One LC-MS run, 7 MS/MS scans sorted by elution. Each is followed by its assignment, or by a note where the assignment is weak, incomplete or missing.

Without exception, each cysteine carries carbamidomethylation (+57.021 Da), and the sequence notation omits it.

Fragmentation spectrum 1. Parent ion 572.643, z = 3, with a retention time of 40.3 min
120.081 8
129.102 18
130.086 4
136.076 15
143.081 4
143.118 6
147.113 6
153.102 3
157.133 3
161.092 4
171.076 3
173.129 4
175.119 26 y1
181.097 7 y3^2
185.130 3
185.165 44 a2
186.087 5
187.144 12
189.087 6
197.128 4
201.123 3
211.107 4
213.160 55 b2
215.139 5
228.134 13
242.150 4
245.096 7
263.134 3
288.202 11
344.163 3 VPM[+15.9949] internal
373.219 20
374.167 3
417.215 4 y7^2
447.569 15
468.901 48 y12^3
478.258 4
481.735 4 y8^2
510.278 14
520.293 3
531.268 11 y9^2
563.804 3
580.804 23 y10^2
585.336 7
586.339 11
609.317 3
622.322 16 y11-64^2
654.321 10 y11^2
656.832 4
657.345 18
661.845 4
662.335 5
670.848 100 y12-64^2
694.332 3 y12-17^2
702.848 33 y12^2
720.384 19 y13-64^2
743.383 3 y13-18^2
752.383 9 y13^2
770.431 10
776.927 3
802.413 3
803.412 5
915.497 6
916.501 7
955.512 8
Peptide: VLVPM[+15.9949]VVEQTSRGER, secure
Modified residues: oxidation on M5
Explained intensity: 57%
Termini: one end was not made by the enzyme

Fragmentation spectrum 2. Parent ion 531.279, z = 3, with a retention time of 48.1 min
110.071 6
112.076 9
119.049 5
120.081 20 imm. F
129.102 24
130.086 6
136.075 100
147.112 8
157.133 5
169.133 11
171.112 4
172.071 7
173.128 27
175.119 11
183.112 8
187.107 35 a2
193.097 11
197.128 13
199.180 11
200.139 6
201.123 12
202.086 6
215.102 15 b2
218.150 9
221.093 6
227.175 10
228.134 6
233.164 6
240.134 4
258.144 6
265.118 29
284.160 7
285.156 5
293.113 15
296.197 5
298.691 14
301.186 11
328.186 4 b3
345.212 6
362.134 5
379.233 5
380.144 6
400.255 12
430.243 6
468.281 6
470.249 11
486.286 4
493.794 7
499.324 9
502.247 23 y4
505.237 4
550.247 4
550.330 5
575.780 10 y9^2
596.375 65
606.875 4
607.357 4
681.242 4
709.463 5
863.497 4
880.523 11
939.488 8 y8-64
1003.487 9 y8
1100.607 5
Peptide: DVILFPTM[+15.9949]RPKEE selected as M+1, uncertain; alternatively DVILFPTMRP[+15.9949]KEE selected as M+1, outside chance
Localization is not certain.

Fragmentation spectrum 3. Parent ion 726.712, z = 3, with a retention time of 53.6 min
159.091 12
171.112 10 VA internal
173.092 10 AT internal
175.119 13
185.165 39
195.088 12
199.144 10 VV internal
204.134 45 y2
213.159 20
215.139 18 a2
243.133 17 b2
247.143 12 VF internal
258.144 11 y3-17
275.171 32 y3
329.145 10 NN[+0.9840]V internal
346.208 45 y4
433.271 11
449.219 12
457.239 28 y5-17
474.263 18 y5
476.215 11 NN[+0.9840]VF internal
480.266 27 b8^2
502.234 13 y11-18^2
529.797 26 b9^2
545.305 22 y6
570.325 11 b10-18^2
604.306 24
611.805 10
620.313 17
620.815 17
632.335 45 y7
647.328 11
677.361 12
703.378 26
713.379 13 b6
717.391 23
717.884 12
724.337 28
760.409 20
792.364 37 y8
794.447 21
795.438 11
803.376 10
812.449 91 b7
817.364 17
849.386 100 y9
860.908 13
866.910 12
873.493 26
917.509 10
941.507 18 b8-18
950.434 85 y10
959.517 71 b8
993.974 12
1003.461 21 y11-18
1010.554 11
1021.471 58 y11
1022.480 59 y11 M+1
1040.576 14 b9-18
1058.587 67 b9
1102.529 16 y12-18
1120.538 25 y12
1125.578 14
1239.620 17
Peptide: ELLKNN[+0.9840]VFVVATGCSAQAAGK, uncertain; alternatively ELLKN[+0.9840]NVFVVATGCSAQAAGK, uncertain
Localization is not certain.

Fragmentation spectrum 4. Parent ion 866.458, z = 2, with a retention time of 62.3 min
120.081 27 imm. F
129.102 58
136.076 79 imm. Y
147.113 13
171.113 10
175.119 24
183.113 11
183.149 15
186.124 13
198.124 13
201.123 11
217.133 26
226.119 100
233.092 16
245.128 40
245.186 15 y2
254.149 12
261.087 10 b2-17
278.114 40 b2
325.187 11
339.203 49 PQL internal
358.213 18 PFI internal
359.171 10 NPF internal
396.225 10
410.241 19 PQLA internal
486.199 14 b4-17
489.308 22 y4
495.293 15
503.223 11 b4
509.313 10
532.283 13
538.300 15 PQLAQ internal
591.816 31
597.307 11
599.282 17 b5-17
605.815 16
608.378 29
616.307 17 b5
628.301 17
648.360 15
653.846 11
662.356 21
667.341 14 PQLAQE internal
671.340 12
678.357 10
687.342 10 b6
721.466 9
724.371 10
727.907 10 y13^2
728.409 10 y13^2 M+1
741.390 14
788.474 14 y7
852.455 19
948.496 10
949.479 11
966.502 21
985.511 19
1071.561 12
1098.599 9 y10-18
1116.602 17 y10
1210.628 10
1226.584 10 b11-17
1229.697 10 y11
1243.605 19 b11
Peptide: YNPQLAQEGKNPFIL, secure
Modified residues: none
Explained intensity: 40%
Taxon: Moorella thermoacetica
Termini: one end was not made by the enzyme

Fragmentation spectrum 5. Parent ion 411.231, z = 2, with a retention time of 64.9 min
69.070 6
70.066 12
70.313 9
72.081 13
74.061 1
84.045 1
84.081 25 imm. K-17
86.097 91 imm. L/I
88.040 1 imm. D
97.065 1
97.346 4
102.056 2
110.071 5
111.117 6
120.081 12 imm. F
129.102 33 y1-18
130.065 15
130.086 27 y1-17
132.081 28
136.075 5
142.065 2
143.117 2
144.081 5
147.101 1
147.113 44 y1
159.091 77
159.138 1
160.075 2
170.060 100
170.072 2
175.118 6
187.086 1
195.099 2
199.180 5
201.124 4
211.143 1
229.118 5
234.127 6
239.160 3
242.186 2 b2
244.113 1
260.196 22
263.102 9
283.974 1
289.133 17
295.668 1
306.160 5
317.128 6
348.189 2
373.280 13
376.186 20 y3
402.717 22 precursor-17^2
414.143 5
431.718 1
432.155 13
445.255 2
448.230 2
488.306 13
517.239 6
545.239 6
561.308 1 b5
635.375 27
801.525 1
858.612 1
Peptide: KLFGDNK, probable
Modified residues: none
Explained intensity: 36%
Taxon: Moorella thermoacetica
Termini: one end was not made by the enzyme

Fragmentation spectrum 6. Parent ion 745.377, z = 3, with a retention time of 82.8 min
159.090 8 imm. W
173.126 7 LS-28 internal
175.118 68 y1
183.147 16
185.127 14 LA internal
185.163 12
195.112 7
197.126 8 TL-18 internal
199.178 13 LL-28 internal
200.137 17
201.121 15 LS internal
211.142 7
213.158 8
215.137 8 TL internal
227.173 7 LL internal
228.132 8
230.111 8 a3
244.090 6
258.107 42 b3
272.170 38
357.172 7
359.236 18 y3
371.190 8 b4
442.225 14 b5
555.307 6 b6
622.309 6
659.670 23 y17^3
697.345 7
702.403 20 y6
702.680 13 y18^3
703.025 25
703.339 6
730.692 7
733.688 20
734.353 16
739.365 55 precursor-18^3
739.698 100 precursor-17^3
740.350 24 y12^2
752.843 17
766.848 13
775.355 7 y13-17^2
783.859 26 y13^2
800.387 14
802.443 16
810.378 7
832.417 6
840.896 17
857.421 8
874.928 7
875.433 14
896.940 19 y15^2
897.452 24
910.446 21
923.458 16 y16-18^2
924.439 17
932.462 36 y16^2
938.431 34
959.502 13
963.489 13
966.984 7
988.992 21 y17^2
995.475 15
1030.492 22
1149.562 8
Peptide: GAELALLSQPAWQETLELAR with a calcium ion in place of two protons (+37.947 Da); the site is not settled, uncertain

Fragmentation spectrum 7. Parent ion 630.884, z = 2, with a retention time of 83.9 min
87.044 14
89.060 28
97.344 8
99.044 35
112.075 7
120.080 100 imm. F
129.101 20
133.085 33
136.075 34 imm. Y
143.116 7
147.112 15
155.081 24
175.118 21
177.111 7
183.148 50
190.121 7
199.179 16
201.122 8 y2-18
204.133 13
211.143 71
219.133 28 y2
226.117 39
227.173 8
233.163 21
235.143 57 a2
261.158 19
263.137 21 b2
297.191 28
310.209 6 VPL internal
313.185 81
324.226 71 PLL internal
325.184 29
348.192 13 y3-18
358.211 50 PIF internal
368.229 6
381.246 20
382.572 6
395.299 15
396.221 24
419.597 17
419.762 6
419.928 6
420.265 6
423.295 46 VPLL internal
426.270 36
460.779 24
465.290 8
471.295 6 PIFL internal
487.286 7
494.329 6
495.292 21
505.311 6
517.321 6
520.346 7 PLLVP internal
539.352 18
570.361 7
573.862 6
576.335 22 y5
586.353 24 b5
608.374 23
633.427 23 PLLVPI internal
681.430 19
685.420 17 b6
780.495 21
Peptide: YVPLLVPIFLS, uncertain

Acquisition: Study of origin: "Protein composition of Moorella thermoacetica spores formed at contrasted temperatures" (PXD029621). Organism: Moorella thermoacetica ATCC 39073. Enzyme: trypsin. Instrument used: Exactive Plus. Fragmentation used: HCD.